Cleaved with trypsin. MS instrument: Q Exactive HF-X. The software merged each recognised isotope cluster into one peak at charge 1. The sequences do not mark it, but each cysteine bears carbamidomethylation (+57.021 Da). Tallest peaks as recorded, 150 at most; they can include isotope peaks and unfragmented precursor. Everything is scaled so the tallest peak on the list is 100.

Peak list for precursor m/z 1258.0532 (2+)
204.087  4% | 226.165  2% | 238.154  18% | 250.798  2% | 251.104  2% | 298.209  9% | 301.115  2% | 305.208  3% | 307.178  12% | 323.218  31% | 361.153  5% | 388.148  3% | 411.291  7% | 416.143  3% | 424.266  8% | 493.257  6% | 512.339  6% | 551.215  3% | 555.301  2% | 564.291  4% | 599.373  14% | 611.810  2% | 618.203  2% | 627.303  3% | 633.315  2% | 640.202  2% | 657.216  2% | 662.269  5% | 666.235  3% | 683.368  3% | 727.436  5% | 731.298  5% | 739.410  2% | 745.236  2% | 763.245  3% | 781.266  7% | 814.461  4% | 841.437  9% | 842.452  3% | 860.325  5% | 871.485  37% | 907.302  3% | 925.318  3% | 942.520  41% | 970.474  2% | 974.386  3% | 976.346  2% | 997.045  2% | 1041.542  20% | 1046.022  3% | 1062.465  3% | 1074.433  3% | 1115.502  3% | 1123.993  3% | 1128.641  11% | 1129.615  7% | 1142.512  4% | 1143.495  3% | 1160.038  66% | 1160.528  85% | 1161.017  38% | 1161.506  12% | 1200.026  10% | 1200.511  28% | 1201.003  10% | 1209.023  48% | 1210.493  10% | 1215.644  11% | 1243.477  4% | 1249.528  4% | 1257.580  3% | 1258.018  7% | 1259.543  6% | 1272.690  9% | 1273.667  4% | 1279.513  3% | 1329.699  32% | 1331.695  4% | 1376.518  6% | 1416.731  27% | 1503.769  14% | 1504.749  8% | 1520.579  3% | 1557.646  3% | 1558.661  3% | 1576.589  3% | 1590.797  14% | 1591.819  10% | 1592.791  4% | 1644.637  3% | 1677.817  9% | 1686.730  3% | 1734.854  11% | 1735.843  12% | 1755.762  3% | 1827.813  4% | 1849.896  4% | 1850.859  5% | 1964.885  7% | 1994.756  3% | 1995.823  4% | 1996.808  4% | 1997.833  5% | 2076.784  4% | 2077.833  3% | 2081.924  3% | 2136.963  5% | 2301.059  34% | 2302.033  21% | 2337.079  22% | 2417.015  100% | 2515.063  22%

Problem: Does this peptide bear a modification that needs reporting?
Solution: Yes, it bears a SILAC label on K26.

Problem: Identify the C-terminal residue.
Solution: K = lysine.

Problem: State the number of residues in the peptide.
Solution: The peptide is 26 residues long.

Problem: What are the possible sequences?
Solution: YSQGDDDGSSSSGGSSVAGSQSTLFK[Label:2H(4)]
Chance of being right: 99%

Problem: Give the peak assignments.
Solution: y(9) (942.52), y(8) (871.49), y(14) (1329.70), y(15) (1416.73), y(17) (1590.80), y(16) (1503.77), y(5) (599.37), y(19) 13C (1735.84), y(12) (1215.64), y(19) (1734.85), y(11) (1128.64), y(18) (1677.82), y(13) (1272.69), y(2) (298.21), y(21) (1964.89), b(7) (781.27), y(3) (411.29), y(4) (512.34), y(6) (727.44), b(3)-H2O (361.15), y(23) (2136.96), precursor-NH3²⁺ (1249.53), y(7) (814.46), y(20) (1849.90), SQGD internal (388.15), y(24)-H2O²⁺ (1123.99), b(9) (925.32), b(7)-H2O (763.25), b(5) (551.22), b(9)-H2O (907.30), QGDD internal (416.14), b(6) (666.24), b(18) (1644.64), QGD internal (301.12), b(2) (251.10)

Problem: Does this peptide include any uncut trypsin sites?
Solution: It has none.